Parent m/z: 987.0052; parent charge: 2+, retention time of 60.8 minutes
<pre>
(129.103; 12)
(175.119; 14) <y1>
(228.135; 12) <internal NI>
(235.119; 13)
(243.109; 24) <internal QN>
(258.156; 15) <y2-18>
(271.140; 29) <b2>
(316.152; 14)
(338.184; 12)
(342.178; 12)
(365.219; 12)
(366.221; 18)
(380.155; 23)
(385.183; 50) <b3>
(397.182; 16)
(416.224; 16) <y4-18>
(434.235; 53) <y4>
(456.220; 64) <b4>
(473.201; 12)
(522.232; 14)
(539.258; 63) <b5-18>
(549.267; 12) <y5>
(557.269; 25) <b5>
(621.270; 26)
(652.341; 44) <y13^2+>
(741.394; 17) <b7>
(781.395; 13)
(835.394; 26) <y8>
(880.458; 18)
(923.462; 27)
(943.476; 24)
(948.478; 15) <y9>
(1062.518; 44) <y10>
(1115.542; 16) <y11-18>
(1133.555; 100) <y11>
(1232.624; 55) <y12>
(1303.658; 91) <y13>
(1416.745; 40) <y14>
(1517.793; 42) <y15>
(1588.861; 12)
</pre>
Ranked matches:
- (+43.01)-VQNATLAVANITNADSATR (secure)
Modifications: carbamylation on the N-terminus
Precursor mass error: -0.8 ppm
Matched intensity: 76%
From protein: Stomatin (STOM, P27105)
Protein positions: 126-144
Species: Homo sapiens
Residues the ladder does not order: V1-Q2, T12-A14, S16-T18

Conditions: Source organism: Homo sapiens. For digestion, trypsin was used. The fragmentation method was HCD.